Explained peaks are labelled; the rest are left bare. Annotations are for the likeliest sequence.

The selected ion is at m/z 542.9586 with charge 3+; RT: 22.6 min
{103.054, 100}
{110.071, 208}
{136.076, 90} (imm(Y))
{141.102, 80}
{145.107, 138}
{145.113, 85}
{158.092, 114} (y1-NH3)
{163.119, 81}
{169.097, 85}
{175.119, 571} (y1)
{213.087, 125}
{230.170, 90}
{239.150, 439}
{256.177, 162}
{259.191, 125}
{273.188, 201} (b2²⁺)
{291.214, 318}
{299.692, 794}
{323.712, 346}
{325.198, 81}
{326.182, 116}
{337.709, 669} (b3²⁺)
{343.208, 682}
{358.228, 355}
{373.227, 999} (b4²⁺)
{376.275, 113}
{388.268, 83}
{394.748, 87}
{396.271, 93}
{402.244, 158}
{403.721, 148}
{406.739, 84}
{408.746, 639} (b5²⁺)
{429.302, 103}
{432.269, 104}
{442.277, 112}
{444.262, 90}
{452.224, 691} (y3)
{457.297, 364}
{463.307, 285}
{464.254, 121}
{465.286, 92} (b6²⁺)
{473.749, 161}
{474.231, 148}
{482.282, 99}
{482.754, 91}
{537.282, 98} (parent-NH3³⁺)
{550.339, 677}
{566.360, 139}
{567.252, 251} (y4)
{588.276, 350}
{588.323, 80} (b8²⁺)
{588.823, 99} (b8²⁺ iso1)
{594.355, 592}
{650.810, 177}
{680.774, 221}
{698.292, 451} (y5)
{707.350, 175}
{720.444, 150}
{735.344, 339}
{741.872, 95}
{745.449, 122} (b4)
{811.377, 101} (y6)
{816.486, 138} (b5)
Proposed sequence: (+144.10)-K(+144.10)QEAAIMDYNR
Reliability: 99%
Could also be: none found
Modifications: an iTRAQ 4-plex tag on the N-terminus and an iTRAQ 4-plex tag on K1
Chemical formula: C64[13C]6H115N19[15N]2O21S
Calculated monoisotopic mass: 1625.8439 Da
Mass error: +6.2 ppm
Intensity explained: 36%
Bond coverage: 8 of 10
From protein: Laminin subunit gamma-1 (LAMC1, P11047)
Location: 1567-1577
Protein's organism: Homo sapiens
Precursor neutral mass: 1625.854 Da
Order not shown by the fragments: K1-Q2, Y9-N10

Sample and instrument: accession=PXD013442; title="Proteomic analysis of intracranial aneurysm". Sample: Homo sapiens. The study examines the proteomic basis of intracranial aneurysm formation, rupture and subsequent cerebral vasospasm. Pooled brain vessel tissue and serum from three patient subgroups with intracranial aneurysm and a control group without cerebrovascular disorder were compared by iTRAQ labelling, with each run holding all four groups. The protein sample was treated with trypsin for digestion. Spectra were recorded on LTQ Orbitrap using HCD fragmentation.